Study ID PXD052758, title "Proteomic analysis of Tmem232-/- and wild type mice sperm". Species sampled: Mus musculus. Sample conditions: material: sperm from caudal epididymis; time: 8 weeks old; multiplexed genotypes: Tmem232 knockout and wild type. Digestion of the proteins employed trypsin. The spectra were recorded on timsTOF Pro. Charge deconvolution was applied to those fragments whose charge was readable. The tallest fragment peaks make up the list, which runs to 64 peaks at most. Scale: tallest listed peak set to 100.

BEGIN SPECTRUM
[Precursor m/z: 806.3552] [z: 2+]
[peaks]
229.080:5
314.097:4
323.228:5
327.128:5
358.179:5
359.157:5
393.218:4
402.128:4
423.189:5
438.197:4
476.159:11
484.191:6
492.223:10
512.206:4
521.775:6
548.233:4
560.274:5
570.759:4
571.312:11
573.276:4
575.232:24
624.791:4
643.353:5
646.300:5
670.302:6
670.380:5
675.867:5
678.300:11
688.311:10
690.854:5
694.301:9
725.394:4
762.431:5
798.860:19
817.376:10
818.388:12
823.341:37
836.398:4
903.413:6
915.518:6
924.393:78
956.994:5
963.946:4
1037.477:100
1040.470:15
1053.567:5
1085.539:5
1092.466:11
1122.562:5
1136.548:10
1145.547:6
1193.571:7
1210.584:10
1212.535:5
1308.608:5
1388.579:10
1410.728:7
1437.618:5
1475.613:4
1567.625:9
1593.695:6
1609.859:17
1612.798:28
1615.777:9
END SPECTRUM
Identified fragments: y4 = 492.223, y6 +AM = 694.301, y7 +E = 823.341, y8 +T = 924.393, y9 +L = 1037.477, y10 +V = 1136.548, y11 +G = 1193.571, y12 +D = 1308.608, y13 +E = 1437.618, b5 = 476.159, b6 +V = 575.232, b7 +L = 688.311, b7-H2O = 670.302
Proposed peptide: SSEDGVLTEAMMDAR
Conf.: 99%
Modifications: none; Elemental formula: C63H106N18O27S2; Calculated monoisotopic mass: 1610.6916 Da; Precursor mass error: +2.6 ppm; Intensity explained: 46%; From protein: ATPase family AAA domain-containing protein 3A (Atad3a, Q925I1); Position in protein: 542-556